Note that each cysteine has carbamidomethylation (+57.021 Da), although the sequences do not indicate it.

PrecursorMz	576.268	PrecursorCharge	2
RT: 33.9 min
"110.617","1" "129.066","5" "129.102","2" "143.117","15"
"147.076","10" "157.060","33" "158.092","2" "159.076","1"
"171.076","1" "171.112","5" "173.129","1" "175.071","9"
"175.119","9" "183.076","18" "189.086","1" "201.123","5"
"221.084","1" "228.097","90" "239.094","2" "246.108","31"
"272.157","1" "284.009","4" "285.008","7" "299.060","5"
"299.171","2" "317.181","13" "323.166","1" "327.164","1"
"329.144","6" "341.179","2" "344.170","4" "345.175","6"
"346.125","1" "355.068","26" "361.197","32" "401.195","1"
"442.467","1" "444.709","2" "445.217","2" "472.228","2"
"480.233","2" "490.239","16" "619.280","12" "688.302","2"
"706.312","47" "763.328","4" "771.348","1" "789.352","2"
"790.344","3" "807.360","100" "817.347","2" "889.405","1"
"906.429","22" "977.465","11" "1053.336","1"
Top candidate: SSAVTSEEWR, 99%
Mods: none
Molecular formula: C48H74N14O19
Share of listed intensity explained: 83%
Taxon: Homo sapiens
Measured neutral mass: 1150.521 Da
Annotated peaks:
"110.617","1"[?] "129.066","5"[?] "129.102","2"[?] "143.117","15"[int(AV-CO)]
"147.076","10"[a2] "157.060","33"[b2-H2O] "158.092","2"[y1-NH3] "159.076","1"[int(SA)]
"171.076","1"[int(TS-H2O)] "171.112","5"[int(AV)] "173.129","1"[int(VT-CO)] "175.071","9"[b2]
"175.119","9"[y1] "183.076","18"[?] "189.086","1"[int(TS)] "201.123","5"[int(VT)]
"221.084","1"[?] "228.097","90"[b3-H2O] "239.094","2"[?] "246.108","31"[b3]
"272.157","1"[int(AVT)] "284.009","4"[?] "285.008","7"[?] "299.060","5"[?]
"299.171","2"[?] "317.181","13"[a4] "323.166","1"[?] "327.164","1"[b4-H2O]
"329.144","6"[?] "341.179","2"[?] "344.170","4"[y2-NH3] "345.175","6"[b4]
"346.125","1"[int(SEE)] "355.068","26"[?] "361.197","32"[y2] "401.195","1"[?]
"442.467","1"[?] "444.709","2"[y7-H2O²⁺] "445.217","2"[?] "472.228","2"[y3-H2O]
"480.233","2"[y8-H2O²⁺] "490.239","16"[y3] "619.280","12"[y4] "688.302","2"[y5-H2O]
"706.312","47"[y5] "763.328","4"[?] "771.348","1"[?] "789.352","2"[y6-H2O]
"790.344","3"[?] "807.360","100"[y6] "817.347","2"[?] "889.405","1"[y7-NH3]
"906.429","22"[y7] "977.465","11"[y8] "1053.336","1"[?]

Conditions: Sample source (organism): Homo sapiens. Digestion was done with trypsin. Note that fragmentation was by HCD.